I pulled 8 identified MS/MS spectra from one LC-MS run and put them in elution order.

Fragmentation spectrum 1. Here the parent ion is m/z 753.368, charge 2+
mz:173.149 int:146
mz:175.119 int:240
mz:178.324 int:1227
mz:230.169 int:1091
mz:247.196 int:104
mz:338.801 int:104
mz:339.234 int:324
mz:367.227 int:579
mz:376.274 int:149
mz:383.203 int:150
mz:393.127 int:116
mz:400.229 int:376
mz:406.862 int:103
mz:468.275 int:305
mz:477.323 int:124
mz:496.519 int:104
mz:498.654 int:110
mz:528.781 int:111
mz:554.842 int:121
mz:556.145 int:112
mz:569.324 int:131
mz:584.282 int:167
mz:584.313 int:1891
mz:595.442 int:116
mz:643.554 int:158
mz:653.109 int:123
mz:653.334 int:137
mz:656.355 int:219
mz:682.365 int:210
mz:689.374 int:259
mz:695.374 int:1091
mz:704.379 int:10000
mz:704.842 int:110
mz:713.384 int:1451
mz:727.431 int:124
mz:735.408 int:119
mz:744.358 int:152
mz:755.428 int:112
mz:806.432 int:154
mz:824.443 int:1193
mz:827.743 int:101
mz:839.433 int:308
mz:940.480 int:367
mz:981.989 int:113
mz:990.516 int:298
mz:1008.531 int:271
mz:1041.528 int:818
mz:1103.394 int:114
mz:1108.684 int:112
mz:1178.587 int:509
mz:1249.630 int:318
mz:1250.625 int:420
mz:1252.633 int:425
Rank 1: [TMT6plex]-HTTSVS[Phospho]PSPAGR
Conf.: almost certain
Modified residues: a TMT 6/10/11-plex tag on the N-terminus and phosphorylation on S6 | Protein match: Dedicator of cytokinesis protein 4 (Dock4, P59764) | Residues: 1812-1823 | Precursor neutral mass: 1504.721 Da
Explained peaks: [(704.38, "precursor-H3PO4(2+)"), (584.31, "y6"), (824.44, "b6-H3PO4"), (230.17, "intact tag"), (1041.53, "y11-H3PO4"), (367.23, "b1"), (400.23, "y4"), (940.48, "y10-H3PO4"), (339.23, "a1"), (839.43, "y9-H3PO4"), (468.28, "b2"), (1008.53, "b8-H3PO4"), (175.12, "y1"), (656.36, "b4"), (744.36, "precursor-H2O(2+)"), (383.20, "y4-NH3"), (653.33, "y7-H3PO4"), (569.32, "b3"), (727.43, "a5"), (755.43, "b5")]

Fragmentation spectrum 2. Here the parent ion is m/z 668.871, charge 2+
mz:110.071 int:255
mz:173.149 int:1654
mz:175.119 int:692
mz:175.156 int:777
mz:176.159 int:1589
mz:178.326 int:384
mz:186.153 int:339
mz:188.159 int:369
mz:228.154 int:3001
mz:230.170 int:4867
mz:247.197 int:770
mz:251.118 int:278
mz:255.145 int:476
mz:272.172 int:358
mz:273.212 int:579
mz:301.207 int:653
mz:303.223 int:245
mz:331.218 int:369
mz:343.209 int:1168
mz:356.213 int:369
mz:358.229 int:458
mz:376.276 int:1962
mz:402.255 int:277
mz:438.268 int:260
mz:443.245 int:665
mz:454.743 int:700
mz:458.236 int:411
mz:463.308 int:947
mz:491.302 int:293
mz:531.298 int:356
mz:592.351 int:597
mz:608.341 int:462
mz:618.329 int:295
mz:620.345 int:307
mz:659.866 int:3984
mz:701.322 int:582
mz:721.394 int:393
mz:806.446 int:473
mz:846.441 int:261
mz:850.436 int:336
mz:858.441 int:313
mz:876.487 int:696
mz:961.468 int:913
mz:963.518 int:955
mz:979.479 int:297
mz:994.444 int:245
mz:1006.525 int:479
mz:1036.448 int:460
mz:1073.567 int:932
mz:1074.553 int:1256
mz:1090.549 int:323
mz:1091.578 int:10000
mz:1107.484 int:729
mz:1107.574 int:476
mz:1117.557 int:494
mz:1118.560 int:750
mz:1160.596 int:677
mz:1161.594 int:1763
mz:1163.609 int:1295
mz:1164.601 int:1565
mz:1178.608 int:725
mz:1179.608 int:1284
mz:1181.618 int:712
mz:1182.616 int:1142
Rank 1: [TMT6plex]-TAESVEDK[TMT6plex]
Conf.: almost certain
Modified residues: a TMT 6/10/11-plex tag on the N-terminus and a TMT 6/10/11-plex tag on K8 | Protein match: Titin (Ttn, A0A5K1VVQ9) | Residues: 34758-34765 | Precursor neutral mass: 1335.727 Da
Explained peaks: [(230.17, "intact tag"), (659.87, "precursor-H2O(2+)"), (376.28, "y1"), (961.47, "b7"), (1006.53, "y7"), (806.45, "y5"), (331.22, "b1"), (531.30, "b3"), (620.35, "y3"), (618.33, "b4"), (491.30, "y2"), (402.26, "b2"), (846.44, "b6"), (303.22, "a1")]

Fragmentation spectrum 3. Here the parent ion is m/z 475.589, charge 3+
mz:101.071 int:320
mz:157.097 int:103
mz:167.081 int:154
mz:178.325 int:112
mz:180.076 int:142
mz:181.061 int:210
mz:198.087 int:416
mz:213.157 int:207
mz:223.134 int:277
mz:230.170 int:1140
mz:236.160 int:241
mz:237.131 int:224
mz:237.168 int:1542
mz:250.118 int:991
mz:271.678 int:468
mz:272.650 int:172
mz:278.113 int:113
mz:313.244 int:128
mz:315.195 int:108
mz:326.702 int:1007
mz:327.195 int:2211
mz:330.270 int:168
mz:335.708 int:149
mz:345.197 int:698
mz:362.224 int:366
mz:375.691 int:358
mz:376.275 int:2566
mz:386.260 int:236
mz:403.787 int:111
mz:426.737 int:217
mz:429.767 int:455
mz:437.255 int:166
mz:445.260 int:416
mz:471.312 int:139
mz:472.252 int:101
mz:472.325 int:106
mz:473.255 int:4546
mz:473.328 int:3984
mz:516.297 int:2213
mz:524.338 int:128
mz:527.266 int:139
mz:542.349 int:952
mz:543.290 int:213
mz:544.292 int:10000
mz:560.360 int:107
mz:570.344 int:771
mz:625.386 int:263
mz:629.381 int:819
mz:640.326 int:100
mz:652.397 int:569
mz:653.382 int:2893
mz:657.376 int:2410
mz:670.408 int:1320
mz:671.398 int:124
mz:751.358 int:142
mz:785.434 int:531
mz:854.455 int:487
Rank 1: [TMT6plex]-DQAIQS[Phospho]PK[TMT6plex]
Conf.: almost certain
Modified residues: a TMT 6/10/11-plex tag on the N-terminus, phosphorylation on S6 and a TMT 6/10/11-plex tag on K8 | Protein match: Isoform 3 of Titin (Ttn, A2ASS6-3) | Residues: 4093-4100 | Precursor neutral mass: 1423.745 Da
Explained peaks: [(544.29, "b3"), (473.26, "b2"), (473.33, "y2"), (376.28, "y1"), (657.38, "b4"), (516.30, "a3"), (237.17, "y2(2+)"), (670.41, "y4-H3PO4"), (230.17, "intact tag"), (542.35, "y3-H3PO4"), (629.38, "a4"), (345.20, "b1"), (785.43, "b5"), (854.46, "b6-H3PO4"), (271.68, "y3-H3PO4(2+)"), (445.26, "a2"), (375.69, "y4-H2O(2+)"), (101.07, "imm. Q"), (335.71, "y4-H3PO4(2+)"), (751.36, "y4-NH3"), (527.27, "b3-NH3"), (640.33, "y3")]

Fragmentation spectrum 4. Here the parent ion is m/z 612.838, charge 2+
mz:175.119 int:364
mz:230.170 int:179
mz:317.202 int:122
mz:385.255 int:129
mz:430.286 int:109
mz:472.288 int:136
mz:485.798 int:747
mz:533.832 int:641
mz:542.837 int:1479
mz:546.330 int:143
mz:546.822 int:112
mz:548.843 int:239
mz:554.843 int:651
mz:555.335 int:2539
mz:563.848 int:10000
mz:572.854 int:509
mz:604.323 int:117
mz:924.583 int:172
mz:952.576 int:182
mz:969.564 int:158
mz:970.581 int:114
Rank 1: [TMT6plex]-SLS[Phospho]RSPIR
Conf.: highly likely
Not ruled out: [TMT6plex]-SLSRS[Phospho]PIR (less likely)
The peaks do not settle the modification site.
Modified residues: a TMT 6/10/11-plex tag on the N-terminus and phosphorylation on S3 | Protein match: Titin (Ttn, A2ASS6) | Residues: 1411-1418 | Precursor neutral mass: 1223.661 Da
Explained peaks under the best match: [(563.85, "precursor-H3PO4(2+)"), (175.12, "y1"), (952.58, "b7-H3PO4"), (230.17, "intact tag"), (472.29, "y4"), (385.26, "y3"), (317.20, "b1"), (604.32, "precursor-NH3(2+)"), (430.29, "b2")]

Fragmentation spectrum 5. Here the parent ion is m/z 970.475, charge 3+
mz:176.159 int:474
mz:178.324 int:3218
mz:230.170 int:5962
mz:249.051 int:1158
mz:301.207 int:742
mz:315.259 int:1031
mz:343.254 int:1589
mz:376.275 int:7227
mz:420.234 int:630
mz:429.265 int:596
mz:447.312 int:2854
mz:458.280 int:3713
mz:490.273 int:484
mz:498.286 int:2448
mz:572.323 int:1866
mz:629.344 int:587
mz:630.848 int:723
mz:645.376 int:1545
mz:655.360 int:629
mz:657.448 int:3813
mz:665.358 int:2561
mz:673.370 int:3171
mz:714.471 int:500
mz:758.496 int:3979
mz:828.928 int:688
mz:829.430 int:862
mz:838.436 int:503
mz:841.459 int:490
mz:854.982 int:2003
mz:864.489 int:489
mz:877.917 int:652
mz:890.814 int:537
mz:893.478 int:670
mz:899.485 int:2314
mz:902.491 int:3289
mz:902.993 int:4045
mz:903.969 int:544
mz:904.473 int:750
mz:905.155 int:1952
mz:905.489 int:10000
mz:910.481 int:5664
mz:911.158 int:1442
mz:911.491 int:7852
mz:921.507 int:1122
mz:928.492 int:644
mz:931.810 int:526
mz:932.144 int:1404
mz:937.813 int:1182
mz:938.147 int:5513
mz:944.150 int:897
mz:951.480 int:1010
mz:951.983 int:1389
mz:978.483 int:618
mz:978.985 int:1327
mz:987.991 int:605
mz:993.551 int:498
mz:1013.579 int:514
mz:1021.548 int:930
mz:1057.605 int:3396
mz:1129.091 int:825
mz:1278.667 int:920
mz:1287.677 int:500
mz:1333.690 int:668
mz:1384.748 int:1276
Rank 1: [TMT6plex]-LDNTPAS[Phospho]PPRS[Phospho]PTEPSDTPIAK[TMT6plex]
Conf.: almost certain
Modified residues: a TMT 6/10/11-plex tag on the N-terminus, phosphorylation on S7, phosphorylation on S11 and a TMT 6/10/11-plex tag on K22 | Protein match: Transforming acidic coiled-coil-containing protein 2 (Tacc2, Q9JJG0) | Residues: 504-525 | Precursor neutral mass: 2908.403 Da
Explained peaks: [(376.28, "y1"), (230.17, "intact tag"), (910.48, "b7-H3PO4"), (902.99, "y15-H3PO4(2+) isotope"), (758.50, "y5"), (657.45, "y4"), (458.28, "b2"), (1057.61, "y8"), (902.49, "y15-H3PO4(2+)"), (673.37, "b4"), (447.31, "y2"), (572.32, "b3"), (343.25, "b1"), (645.38, "a4"), (951.98, "y15(2+) isotope"), (1384.75, "y11"), (937.81, "precursor-H3PO4(3+)"), (315.26, "a1"), (951.48, "y15(2+)"), (630.85, "b10-H3PO4(2+)"), (877.92, "b14-H3PO4(2+)"), (655.36, "b4-H2O"), (841.46, "b6")]

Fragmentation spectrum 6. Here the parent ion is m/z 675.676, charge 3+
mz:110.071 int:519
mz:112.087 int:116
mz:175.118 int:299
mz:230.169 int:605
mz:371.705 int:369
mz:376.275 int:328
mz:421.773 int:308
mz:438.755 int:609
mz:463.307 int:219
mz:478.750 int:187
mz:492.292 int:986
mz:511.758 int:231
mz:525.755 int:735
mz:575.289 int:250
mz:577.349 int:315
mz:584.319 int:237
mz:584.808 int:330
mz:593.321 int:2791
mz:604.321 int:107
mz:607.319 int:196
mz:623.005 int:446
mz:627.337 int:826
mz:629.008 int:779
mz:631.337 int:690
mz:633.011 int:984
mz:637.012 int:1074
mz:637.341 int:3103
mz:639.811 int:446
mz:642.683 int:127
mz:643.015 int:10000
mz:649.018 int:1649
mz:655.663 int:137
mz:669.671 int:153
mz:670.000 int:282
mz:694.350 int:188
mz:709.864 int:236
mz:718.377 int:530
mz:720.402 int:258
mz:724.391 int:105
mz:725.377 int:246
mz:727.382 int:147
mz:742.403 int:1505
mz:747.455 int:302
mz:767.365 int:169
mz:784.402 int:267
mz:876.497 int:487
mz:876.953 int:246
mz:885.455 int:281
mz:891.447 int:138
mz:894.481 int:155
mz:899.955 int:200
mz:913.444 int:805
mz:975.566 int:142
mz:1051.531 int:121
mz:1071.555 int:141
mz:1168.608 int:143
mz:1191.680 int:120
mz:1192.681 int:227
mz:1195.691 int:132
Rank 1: [TMT6plex]-ERASS[Phospho]PPDRIDIFGR
Conf.: highly likely
Not ruled out: [TMT6plex]-ERAS[Phospho]SPPDRIDIFGR (less likely)
The peaks do not settle the modification site.
Modified residues: a TMT 6/10/11-plex tag on the N-terminus and phosphorylation on S5 | Protein match: Arginine and glutamate-rich protein 1 (Arglu1, Q3UL36) | Residues: 71-85 | Precursor neutral mass: 2024.006 Da
Explained peaks under the best match: [(643.02, "precursor-H3PO4(3+)"), (593.32, "y10(2+)"), (742.40, "b5-H3PO4"), (492.29, "y4"), (438.76, "y7(2+)"), (230.17, "intact tag"), (718.38, "b11-H3PO4(2+)"), (876.50, "y7"), (371.71, "b5-H3PO4(2+)"), (584.81, "y10-NH3(2+)"), (175.12, "y1"), (670.00, "precursor-NH3(3+)"), (720.40, "y6"), (584.32, "y10-H2O(2+)"), (607.32, "y5"), (694.35, "PPDRID internal"), (767.37, "b11(2+)"), (669.67, "precursor-H2O(3+)"), (1168.61, "y10-NH3"), (1071.56, "y9-NH3"), (1051.53, "b8-H3PO4"), (112.09, "imm. R-NH3"), (604.32, "b9-H3PO4(2+)")]

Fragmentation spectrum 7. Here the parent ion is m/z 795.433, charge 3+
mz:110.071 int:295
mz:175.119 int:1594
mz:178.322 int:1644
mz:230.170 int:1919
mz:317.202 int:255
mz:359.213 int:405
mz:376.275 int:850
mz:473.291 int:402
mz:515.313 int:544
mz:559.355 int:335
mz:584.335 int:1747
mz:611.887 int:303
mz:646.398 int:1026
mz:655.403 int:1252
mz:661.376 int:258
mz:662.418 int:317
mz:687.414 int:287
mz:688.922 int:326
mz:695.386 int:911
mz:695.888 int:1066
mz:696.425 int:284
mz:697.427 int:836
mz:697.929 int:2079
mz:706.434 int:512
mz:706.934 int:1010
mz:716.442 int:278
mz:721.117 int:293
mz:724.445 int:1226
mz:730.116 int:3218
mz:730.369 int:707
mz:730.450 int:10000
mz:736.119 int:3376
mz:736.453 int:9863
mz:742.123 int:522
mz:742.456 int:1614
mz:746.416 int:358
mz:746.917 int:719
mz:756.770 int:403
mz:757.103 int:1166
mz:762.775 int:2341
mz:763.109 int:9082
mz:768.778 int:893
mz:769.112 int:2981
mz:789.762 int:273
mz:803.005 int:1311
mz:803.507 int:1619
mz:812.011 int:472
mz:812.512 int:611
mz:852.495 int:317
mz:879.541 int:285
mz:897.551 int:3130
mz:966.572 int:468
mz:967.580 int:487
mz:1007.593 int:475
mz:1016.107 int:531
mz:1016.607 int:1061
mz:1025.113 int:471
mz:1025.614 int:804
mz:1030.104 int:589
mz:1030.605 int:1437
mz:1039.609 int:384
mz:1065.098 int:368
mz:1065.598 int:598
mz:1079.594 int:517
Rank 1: [TMT6plex]-ERS[Phospho]PALK[TMT6plex]S[Phospho]PLQSVVVR
Conf.: almost certain
Modified residues: a TMT 6/10/11-plex tag on the N-terminus, phosphorylation on S3, a TMT 6/10/11-plex tag on K7 and phosphorylation on S8 | Protein match: Thyroid hormone receptor-associated protein 3 (Thrap3, Q569Z6) | Residues: 246-261 | Precursor neutral mass: 2383.277 Da
Explained peaks: [(897.55, "y8"), (762.78, "precursor-H3PO4(3+)"), (230.17, "intact tag"), (584.34, "b3-H3PO4"), (803.51, "y13-H3PO4(2+) isotope"), (175.12, "y1"), (803.01, "y13-H3PO4(2+)"), (695.89, "b8-H3PO4(2+) isotope"), (695.39, "b8-H3PO4(2+)"), (515.31, "b2"), (967.58, "y9-H3PO4 isotope"), (966.57, "y9-H3PO4"), (359.21, "b1"), (559.36, "y5"), (662.42, "y10-H3PO4(2+)"), (611.89, "b7-H3PO4(2+)"), (687.41, "y6"), (879.54, "y8-H2O"), (789.76, "precursor-NH3(3+)")]

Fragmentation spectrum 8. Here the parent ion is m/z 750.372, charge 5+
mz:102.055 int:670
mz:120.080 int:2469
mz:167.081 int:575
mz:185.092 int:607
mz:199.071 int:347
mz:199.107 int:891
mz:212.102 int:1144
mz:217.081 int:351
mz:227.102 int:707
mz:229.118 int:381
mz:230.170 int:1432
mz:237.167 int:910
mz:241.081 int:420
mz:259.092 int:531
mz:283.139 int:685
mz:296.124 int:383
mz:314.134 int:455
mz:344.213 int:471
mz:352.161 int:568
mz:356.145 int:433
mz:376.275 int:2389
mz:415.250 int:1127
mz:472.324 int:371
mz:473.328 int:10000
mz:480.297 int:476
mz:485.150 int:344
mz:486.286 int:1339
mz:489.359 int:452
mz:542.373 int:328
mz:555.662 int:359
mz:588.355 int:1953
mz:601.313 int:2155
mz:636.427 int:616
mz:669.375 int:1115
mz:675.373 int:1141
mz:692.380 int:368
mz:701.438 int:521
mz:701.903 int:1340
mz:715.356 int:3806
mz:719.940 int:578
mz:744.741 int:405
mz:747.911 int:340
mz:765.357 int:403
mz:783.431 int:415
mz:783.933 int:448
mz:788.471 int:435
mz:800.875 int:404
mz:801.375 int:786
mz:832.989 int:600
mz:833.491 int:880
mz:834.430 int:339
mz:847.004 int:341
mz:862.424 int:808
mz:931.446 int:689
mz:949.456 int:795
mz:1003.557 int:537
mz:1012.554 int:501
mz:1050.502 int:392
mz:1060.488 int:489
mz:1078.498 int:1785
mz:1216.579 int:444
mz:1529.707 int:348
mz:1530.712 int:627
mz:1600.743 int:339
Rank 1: [TMT6plex]-NAADNFSEPSESSGAITARDEIDAPNASLDPK[TMT6plex]
Conf.: highly likely
Modified residues: a TMT 6/10/11-plex tag on the N-terminus and a TMT 6/10/11-plex tag on K32 | Protein match: Titin (Ttn, A2ASS6) | Residues: 26470-26501 | Precursor neutral mass: 3746.824 Da
Explained peaks: [(473.33, "y2"), (715.36, "b5"), (120.08, "imm. F"), (376.28, "y1"), (601.31, "b4"), (588.36, "y3"), (1078.50, "b8"), (230.17, "intact tag"), (486.29, "b3"), (212.10, "PN internal"), (415.25, "b2"), (237.17, "y2(2+)"), (199.11, "EP-CO internal"), (862.42, "b6"), (949.46, "b7"), (227.10, "EP internal"), (931.45, "b7-H2O"), (283.14, "APN internal"), (102.06, "imm. E"), (185.09, "PS internal"), (167.08, "PS-H2O internal"), (701.44, "y4"), (1060.49, "b8-H2O"), (344.21, "b1"), (314.13, "SEP internal"), (788.47, "y5"), (1050.50, "a8"), (296.12, "SEP-H2O internal"), (229.12, "ID internal"), (217.08, "SE internal"), (199.07, "SE-H2O internal"), (834.43, "a6")]

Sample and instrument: Species of origin: Mus musculus. Sample details: strain: C57BL/6J; material: quadriceps muscle; extract: TiO2 phosphopeptide enrichment (acetyl-lysine flow-through); sex: female; mixed groups: young, aged, aged + Corylin, pooled reference. Digestion protease: trypsin. Acquisition instrument: Orbitrap Fusion Lumos.